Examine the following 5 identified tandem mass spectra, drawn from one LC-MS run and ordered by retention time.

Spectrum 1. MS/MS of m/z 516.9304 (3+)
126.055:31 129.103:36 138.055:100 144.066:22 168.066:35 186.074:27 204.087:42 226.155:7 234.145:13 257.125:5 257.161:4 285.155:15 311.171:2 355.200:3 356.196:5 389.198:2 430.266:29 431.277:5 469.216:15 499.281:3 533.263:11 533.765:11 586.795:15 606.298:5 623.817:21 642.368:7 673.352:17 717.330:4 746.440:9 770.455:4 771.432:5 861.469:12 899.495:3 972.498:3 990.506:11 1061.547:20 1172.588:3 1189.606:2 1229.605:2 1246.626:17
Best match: VGQAEDSTKPVSK, carrying O-linked sugar of composition HexNAc1 (+203.079 Da) at an undetermined site
P(correct): 0.90
Explained peaks:
ion	m/z
y2 +SK	234.15
y4 +PV	430.27
y7 +STK	746.44
y8 +D	861.47
y9 +E	990.51
y10 +A	1061.55
y11 +Q	1189.61
y12 +G	1246.63
y12^2	623.82
b3 +VGQ	285.16
b4 +A	356.20
y9-H2O	972.50
y11-NH3	1172.59
y11-NH3^2	586.80
y12-NH3	1229.61
a2	129.10
a3	257.16
HexNAc fragment	138.06
HexNAc fragment	144.07
HexNAc-2H2O	168.07
HexNAc-H2O	186.07
HexNAc	204.09
Y0^2	673.35
internal KP	226.16
internal GQA	257.13

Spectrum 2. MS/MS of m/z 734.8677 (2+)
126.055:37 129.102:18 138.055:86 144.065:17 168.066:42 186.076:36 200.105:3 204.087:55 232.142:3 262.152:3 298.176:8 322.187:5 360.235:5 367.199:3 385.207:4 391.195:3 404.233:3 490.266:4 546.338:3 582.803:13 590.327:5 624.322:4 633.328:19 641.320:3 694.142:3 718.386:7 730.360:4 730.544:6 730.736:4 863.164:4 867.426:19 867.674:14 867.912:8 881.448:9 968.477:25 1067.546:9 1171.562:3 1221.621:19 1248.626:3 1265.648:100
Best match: TPVSYQNTISR, carrying O-linked sugar of composition HexNAc1 (+203.079 Da) at an undetermined site
P(correct): 0.90
Explained peaks:
ion	m/z
y2 +SR	262.15
y5 +NTI	590.33
y6 +Q	718.39
y7 +Y	881.45
y8 +S	968.48
y9 +V	1067.55
y10^2 +P	582.80
b3 +TPV	298.18
b4 +S	385.21
b4-H2O	367.20
HexNAc fragment	138.06
HexNAc fragment	144.07
HexNAc-2H2O	168.07
HexNAc-H2O	186.08
HexNAc	204.09
Y0^2	633.33
Y0	1265.65

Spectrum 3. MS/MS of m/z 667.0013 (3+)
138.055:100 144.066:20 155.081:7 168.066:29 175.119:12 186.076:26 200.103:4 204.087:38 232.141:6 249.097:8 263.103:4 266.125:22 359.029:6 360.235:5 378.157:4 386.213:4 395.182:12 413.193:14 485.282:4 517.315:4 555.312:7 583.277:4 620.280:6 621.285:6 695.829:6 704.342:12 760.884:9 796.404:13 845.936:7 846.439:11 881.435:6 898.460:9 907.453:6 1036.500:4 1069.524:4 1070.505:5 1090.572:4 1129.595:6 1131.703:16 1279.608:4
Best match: HQFPHFLEENKIAVS(+203.08)
P(correct): 0.90
Formula: C91H135N23O28 | Monoisotopic mass: 1997.9847 Da | Error: -1.3 ppm | Backbone bonds with an ion: 9 of 14
Explained peaks:
ion	m/z
b2 +HQ	266.13
b3 +F	413.19
b7	907.45
b8 +E	1036.50
b9^2 +E	583.28
b11^2 +NK	704.34
b12^2 +I	760.88
b13^2 +A	796.40
b14^2 +V	845.94
b2-NH3	249.10
b3-H2O	395.18
b11-NH3^2	695.83
HexNAc fragment	138.06
HexNAc fragment	144.07
HexNAc-2H2O	168.07
HexNAc-H2O	186.08
HexNAc	204.09
Y0^2	898.46
b14^2 iso1	846.44

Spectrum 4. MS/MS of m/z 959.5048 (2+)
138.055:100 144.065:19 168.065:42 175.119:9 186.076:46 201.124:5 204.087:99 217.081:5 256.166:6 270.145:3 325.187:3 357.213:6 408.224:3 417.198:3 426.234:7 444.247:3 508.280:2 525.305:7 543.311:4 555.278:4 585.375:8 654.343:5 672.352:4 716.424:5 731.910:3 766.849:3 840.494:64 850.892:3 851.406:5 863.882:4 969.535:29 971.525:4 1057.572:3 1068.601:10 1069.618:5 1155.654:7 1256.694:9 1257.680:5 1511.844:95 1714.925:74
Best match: GVVTSVEPGTPTVLR with O-linked sugar of composition HexNAc2 (+406.159 Da) (unlocalised)
P(correct): 0.90
Explained peaks:
ion	m/z
y1 +R	175.12
y5	585.38
y8 +PGT	840.49
y9 +E	969.54
y10 +V	1068.60
y11 +S	1155.65
y12 +T	1256.69
b3 +GVV	256.17
b4 +T	357.21
b5 +S	444.25
b6 +V	543.31
b7 +E	672.35
b5-H2O	426.23
b6-H2O	525.31
b7-H2O	654.34
HexNAc fragment	138.06
HexNAc fragment	144.07
HexNAc-2H2O	168.07
HexNAc-H2O	186.08
HexNAc	204.09
Y0	1511.84
Y1	1714.93
internal VT	201.12
internal TSVE	417.20

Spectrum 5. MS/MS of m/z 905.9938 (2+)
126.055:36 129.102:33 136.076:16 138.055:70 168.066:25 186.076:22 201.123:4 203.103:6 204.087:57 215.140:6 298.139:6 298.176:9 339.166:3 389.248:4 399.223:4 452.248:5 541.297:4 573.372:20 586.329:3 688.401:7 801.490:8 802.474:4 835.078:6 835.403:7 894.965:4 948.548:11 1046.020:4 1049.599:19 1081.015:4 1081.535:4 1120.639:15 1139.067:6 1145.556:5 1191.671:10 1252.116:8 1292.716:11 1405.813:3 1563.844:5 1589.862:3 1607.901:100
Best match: TTLTAATFIDAIITR with O-linked sugar of composition HexNAc1 (+203.079 Da) (unlocalised)
P(correct): 0.90
Explained peaks:
ion	m/z
y3 +ITR	389.25
y5 +AI	573.37
y6 +D	688.40
y7 +I	801.49
y8 +F	948.55
y9 +T	1049.60
y10 +A	1120.64
y11 +A	1191.67
y12 +T	1292.72
y13 +L	1405.81
b2 +TT	203.10
b3-H2O	298.18
b4-H2O	399.22
b6-H2O	541.30
HexNAc fragment	138.06
HexNAc-2H2O	168.07
HexNAc-H2O	186.08
HexNAc	204.09
Y0	1607.90
internal TL	215.14

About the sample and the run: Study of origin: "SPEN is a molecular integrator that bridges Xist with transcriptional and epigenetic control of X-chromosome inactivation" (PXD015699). Organism(s): Mus musculus. Conditions of this sample: material: nuclear extract; extract: GFP-trap immunoprecipitate. Protein cleavage by trypsin. Fragment spectra were generated by HCD and measured on Q Exactive HF-X.